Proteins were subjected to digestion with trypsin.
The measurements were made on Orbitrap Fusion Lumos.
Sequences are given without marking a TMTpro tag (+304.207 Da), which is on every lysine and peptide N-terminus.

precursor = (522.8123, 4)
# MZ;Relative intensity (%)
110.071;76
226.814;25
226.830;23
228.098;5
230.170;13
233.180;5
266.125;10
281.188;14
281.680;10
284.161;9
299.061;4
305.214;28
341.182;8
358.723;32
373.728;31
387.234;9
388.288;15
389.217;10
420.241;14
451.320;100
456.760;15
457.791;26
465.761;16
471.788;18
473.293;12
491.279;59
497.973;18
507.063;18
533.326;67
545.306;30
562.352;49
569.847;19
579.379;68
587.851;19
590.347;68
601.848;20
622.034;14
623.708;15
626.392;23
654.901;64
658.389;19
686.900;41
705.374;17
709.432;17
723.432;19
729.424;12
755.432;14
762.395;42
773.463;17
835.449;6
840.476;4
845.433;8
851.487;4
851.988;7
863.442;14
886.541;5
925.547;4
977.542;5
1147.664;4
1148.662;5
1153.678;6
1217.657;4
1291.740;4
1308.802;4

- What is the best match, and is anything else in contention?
  LDGRPVM(ox)IIGHQK
Est. probability: 99%

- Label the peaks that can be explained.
  110.071	Imm-H
266.125	internal HQ
281.680	y2-NH3²⁺
305.214	tag ion
358.723	y3²⁺
373.728	b4²⁺
387.234	y4²⁺
451.320	y1
471.788	b6²⁺
533.326	b2
545.306	b7²⁺
562.352	a3
579.379	y2
590.347	b3
601.848	b8²⁺
658.389	b9²⁺
686.900	b10²⁺
729.424	b4-NH3
755.432	b11²⁺
773.463	y4
886.541	y5
925.547	b6-NH3
1308.802	b10-CH4SO

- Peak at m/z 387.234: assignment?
  The annotation at m/z 387.234 is y4²⁺, which stands for the last 4 residues (GHQK), charge 2+.